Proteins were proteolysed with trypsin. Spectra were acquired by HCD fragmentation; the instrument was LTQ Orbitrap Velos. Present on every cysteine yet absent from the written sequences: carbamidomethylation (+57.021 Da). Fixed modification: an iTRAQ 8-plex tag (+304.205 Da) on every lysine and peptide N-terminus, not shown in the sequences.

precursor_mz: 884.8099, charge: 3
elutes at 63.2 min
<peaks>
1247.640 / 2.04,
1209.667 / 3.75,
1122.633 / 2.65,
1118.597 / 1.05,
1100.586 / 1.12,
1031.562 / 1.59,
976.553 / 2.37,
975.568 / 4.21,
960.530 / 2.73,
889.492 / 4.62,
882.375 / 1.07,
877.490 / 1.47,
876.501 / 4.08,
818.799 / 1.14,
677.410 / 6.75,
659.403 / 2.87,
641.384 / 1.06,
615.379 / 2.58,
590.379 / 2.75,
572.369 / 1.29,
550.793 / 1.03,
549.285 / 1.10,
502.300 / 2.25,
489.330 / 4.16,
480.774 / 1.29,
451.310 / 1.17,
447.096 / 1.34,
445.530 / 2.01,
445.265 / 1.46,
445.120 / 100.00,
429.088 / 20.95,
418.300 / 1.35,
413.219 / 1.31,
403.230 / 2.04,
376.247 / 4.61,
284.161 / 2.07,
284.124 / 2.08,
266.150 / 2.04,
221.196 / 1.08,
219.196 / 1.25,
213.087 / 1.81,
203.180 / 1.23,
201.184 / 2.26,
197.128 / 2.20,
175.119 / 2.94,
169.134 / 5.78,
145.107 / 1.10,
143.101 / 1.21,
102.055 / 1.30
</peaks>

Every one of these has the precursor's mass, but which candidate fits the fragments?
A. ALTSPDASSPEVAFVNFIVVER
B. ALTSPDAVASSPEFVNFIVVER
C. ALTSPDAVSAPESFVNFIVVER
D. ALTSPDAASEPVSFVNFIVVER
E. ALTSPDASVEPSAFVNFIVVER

The peptide is ALTSPDAASEPVSFVNFIVVER (D). b and y ions matched in the spectrum: 13 for A, 13 for B, 14 for C, 17 for D and 13 for E.

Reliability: 99%
Peak assignments:
102.055 → E immonium
175.119 → y1
266.150 → int. PVS-H2O
284.124 → int. PDA
284.161 → int. PVS
376.247 → b1
403.230 → y3
489.330 → b2
502.300 → y4
572.369 → b3-H2O
590.379 → b3
615.379 → y5
659.403 → b4-H2O
677.410 → b4
876.501 → y7
877.490 → y7 iso1
889.492 → b6
960.530 → b7
975.568 → y8
1031.562 → b8
1100.586 → b9-H2O
1118.597 → b9
1122.633 → y9
1209.667 → y10
1247.640 → b10